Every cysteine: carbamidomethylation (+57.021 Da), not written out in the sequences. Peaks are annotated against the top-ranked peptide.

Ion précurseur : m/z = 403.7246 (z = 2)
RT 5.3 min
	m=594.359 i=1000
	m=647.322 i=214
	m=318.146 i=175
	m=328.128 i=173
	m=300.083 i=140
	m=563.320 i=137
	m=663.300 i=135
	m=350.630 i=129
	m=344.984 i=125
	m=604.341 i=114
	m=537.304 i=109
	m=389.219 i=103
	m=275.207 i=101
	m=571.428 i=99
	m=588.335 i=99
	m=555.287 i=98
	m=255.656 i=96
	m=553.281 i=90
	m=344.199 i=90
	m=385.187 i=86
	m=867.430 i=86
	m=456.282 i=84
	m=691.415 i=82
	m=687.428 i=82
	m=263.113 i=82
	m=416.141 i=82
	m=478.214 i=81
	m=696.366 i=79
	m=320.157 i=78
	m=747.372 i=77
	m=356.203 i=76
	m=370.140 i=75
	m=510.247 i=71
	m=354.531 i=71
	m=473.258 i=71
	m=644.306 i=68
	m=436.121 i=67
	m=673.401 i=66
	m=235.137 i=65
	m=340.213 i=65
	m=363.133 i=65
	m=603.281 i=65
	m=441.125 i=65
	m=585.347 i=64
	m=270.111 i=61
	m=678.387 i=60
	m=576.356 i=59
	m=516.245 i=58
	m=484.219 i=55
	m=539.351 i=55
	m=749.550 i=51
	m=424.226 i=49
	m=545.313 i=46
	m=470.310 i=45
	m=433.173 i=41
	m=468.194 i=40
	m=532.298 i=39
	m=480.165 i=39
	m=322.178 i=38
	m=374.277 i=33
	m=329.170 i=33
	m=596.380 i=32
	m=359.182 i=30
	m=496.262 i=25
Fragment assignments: y2 at 275.207; y3 at 374.277; y5 at 594.359; y6 at 691.415; b3 at 270.111; b4 at 433.173; internal PGY at 318.146; internal PGYVK at 545.313
Proposed peptide: DPGYVKK - almost certain, 98%
Chemical formula: C37H59N9O11
Calculated monoisotopic mass: 805.4334 Da
Explained intensity: 26%
Observed mass: 805.435 Da

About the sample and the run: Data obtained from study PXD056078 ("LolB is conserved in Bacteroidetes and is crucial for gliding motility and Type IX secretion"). The material is from Flavobacterium johnsoniae. Protease for the digest: trypsin. MS used: timsTOF Pro.